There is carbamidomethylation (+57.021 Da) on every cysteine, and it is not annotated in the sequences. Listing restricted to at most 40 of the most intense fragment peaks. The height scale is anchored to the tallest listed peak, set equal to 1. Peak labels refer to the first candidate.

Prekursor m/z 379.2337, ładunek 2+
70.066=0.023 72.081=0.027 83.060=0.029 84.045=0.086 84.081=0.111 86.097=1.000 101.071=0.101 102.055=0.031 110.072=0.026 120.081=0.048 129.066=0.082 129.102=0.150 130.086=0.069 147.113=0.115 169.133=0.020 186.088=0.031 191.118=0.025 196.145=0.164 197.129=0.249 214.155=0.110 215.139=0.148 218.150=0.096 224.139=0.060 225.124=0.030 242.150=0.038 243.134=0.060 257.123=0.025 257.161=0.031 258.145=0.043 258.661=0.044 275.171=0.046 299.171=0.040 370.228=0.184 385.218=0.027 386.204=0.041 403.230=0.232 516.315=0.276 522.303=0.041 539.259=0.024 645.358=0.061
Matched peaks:
m/z 147.113: y1 +K
m/z 218.150: y2 +A
m/z 403.230: y4 +GQ
m/z 516.315: y5 +L
m/z 258.661: y5^2
m/z 242.150: b2 +QI
m/z 129.102: y1-18
m/z 130.086: y1-17
m/z 385.218: y4-18
m/z 386.204: y4-17
m/z 224.139: b2-18
m/z 225.124: b2-17
m/z 522.303: b5-18
m/z 101.071: a1
m/z 214.155: a2
m/z 370.228: precursor-18^2
m/z 186.088: int(GQ)
m/z 257.123: int(GQA)
m/z 299.171: int(LGQ)
m/z 84.045: Q-17 immonium
m/z 84.081: K-17 immonium
m/z 86.097: L/I immonium
Call: QILGQAK (prob. 90%) / QILQGAK (prob. 5%)
The peaks leave doubt about the order of one residue pair.
Mods: none; Chemical formula: C33H60N10O10; Calculated monoisotopic mass: 756.4494 Da; Mass error: +4.6 ppm; Bond coverage: 4 of 6; Protein's organism: Mus musculus; Observed mass: 756.453 Da; Stretches of unproven order: Q1-I2, G4-Q5

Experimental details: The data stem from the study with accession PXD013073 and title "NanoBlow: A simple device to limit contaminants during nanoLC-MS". Material from Mus musculus was analysed. Experimental condition: material: brain tryptic digest; dose: 500 ng peptide injected. The enzyme used for digestion was trypsin. Instrument: Q Exactive; fragmentation: HCD.